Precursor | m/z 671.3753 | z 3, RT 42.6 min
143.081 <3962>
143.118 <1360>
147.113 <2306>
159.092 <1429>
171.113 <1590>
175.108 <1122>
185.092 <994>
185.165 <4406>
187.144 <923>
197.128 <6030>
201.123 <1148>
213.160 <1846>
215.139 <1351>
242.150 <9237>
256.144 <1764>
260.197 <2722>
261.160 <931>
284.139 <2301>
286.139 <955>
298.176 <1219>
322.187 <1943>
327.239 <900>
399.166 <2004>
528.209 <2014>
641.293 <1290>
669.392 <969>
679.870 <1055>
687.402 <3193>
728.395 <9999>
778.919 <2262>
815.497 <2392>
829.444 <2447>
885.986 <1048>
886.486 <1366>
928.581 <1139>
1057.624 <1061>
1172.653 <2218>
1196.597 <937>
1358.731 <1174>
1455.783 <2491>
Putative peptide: AAVITTPWDEIKGEQILK - 99%
PTMs: none
Calculated mass: 2011.0990 Da
Precursor mass error: +2.5 ppm
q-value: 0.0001
Measured neutral mass: 2011.104 Da
Marked peaks: y1 (147.11); y2 (260.20); y3^2 (187.14); y6 (687.40); y7 (815.50); y8 (928.58); y9 (1057.62); y10 (1172.65); y11 (1358.73); y11^2 (679.87); y12 (1455.78); y12^2 (728.40); y13^2 (778.92); y14^2 (829.44); y15^2 (885.99); b2 (143.08); b3 (242.15); y6-H2O (669.39); internal AV-CO (143.12); internal AV (171.11); internal VI-CO (185.17); internal IT-H2O (197.13); internal VI (213.16); internal IT (215.14); internal PW-CO (256.14); internal PW (284.14); internal PWD (399.17); internal PWDE (528.21); internal PWDEI (641.29); W immonium (159.09); y15^2 M+1 (886.49)

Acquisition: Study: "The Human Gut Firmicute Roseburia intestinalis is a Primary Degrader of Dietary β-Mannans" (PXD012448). The sample analysed here came from Roseburia intestinalis L1-82. The sample: strain: L1-82; genome: PRJNA30005; medium: YCFA with 0.5% glucose; time: mid-exponential phase. Digestion of the proteins employed trypsin. MS2 spectra: HCD, acquired on Q Exactive.